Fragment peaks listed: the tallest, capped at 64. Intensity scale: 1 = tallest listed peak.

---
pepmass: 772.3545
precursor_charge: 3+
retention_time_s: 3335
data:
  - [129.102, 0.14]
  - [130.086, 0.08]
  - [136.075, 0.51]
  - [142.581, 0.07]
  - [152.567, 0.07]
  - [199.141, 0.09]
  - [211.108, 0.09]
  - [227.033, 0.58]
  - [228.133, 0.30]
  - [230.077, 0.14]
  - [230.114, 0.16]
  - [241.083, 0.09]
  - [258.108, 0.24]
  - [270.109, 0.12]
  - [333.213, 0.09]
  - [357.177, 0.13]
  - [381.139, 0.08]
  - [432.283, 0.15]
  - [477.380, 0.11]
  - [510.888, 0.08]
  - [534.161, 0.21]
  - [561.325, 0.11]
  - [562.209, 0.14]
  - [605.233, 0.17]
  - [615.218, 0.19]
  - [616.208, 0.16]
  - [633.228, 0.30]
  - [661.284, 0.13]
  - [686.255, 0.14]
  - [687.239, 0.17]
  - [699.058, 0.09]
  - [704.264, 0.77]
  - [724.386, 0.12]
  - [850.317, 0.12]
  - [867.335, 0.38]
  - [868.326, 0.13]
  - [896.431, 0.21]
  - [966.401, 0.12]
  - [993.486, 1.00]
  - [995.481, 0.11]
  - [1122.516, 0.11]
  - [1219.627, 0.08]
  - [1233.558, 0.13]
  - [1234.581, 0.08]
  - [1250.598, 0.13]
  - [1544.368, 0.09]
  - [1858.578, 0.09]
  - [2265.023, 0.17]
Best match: [Carbamidomethyl]-DGSC[Carbamidomethyl]GVAYVVQEPGDYEVSVK
Reliability: 0.65
Next best: none close
What each peak is: y(9) 993.49; b(7) 704.26; Imm-Y 136.08; b(8) 867.34; internal VQ 228.13; b(6) 633.23; internal QE 258.11; y(8) 896.43; b(5) 534.16; b(6)-18 615.22; a(6) 605.23; internal QE-28 230.11; y(4) 432.28; y(1)-18 129.10; internal PGDYE 562.21; b(7)-18 686.26; b(2) 230.08; y(11) 1250.60; y(11)-17 1233.56; internal PGDYEV 661.28; internal VQE 357.18; internal PGD 270.11; b(9) 966.40; y(6) 724.39; y(10) 1122.52; y(5) 561.33; y(3) 333.21; y(1)-17 130.09

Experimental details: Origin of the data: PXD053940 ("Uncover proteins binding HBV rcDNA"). The biological material was derived from Homo sapiens. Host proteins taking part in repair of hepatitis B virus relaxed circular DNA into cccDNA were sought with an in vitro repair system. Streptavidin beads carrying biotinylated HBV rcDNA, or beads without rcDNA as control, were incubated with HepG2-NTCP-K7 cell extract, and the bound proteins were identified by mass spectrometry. Recorded for this sample: strain: HepG2-NTCP-K7; material: cell extract; time: 5 min; extract: streptavidin bead pull-down, urea elution. Digest: trypsin. Note that the data were acquired on Orbitrap Exploris 480 with HCD fragmentation.